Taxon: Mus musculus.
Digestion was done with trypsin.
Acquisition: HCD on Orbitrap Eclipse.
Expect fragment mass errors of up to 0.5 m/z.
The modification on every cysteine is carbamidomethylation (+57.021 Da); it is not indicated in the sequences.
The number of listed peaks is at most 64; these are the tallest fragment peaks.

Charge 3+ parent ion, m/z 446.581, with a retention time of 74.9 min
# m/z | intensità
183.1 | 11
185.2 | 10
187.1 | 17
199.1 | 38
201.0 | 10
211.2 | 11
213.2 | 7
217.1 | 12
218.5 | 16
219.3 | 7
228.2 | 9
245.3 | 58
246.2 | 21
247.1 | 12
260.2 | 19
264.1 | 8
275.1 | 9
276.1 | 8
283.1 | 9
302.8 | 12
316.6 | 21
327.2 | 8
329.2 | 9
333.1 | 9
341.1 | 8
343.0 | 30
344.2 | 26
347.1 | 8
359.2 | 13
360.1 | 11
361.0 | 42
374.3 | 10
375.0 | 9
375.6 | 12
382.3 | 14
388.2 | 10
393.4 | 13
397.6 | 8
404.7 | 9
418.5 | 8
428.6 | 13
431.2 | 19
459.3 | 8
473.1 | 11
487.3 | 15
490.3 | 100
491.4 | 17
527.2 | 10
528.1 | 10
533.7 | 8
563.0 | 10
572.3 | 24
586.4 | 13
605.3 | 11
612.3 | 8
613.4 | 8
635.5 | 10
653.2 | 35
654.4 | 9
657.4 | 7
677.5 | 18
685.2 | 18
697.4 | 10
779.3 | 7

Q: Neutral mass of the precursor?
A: M = (m/z − 1.00728) × 3 = 1336.721 Da.

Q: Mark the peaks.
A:
m/z 490.3: y(4)
m/z 199.1: b(2)
m/z 653.2: y(5)
m/z 343.0: b(6)^2+
m/z 572.3: b(5)
m/z 246.2: y(2)
m/z 491.4: y(4) isotope
m/z 393.4: y(3)
m/z 654.4: y(5) isotope
m/z 327.2: y(5)^2+

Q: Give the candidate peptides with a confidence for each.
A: VVVCNLYPFVK [0.99]

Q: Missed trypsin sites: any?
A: No, none.

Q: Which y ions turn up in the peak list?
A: y2, y3, y4 and y5.

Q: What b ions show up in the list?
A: b2, b5 and b6.